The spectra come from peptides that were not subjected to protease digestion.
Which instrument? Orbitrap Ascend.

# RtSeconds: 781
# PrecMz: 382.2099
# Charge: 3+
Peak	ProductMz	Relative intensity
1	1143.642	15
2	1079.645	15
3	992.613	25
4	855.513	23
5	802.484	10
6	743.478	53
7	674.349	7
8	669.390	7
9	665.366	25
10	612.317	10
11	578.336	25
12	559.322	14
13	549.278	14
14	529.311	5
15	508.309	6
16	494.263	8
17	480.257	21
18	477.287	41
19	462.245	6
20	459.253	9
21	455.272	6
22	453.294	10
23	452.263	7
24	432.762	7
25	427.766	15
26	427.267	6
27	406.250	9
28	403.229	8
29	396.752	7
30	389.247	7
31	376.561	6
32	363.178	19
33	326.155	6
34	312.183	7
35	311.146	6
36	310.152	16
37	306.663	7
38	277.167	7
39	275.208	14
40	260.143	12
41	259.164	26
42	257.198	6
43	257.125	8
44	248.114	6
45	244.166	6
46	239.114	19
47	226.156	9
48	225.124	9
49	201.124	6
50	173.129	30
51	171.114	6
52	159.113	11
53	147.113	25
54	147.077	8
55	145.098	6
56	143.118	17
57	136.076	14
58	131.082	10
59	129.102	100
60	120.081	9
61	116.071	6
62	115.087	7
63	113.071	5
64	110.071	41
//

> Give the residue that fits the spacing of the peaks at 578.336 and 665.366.
The residue mass of serine (S) is 87.032, which matches the gap of 87.030.

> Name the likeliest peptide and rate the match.
HTAAVSTAMKK, probability 0.99

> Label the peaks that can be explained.
imm(H) (110.071), y1-H2O (129.102), y1 (147.113), b2 (239.114), y2-H2O (257.198), y2 (275.208), b3 (310.152), b4-H2O (363.178), y3 (406.250), a5 (452.263), b5-H2O (462.245), y4 (477.287), b5 (480.257), b6-H2O (549.278), y5 (578.336), y6 (665.366)